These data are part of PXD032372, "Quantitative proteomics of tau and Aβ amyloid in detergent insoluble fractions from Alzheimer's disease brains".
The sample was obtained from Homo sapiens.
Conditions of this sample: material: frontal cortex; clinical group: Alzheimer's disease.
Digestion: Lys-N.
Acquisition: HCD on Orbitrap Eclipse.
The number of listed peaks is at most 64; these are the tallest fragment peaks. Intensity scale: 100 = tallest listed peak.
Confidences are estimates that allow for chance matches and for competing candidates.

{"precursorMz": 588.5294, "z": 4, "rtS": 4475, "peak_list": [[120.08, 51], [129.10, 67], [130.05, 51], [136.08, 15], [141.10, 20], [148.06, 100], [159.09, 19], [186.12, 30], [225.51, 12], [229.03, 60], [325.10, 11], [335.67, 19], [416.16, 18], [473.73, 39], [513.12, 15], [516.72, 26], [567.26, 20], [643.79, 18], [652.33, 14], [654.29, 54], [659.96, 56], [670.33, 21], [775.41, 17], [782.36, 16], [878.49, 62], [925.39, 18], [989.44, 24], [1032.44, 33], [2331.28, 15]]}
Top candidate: KVAM(ox)SHFEPNEYIHYDLLE
Conf.: 90%
Alternatives: none close
Calculated mass: 2350.0940 Da | Intensity explained: 49% | Cleavages seen: 6 of 18 | Protein's organism: Homo sapiens
Labelled peaks: 148.06 y_1 +E, 670.33 b_6, 335.67 b_6^2, 473.73 b_8^2 +FE, 643.79 b_11^2 +PNE, 567.26 b_14^3 +YIH, 989.44 b_16^2 +YD, 659.96 b_16^3, 130.05 y_1-H2O, 141.10 b_3-H2O^2, 416.16 HYD internal, 120.08 F immonium, 136.08 Y immonium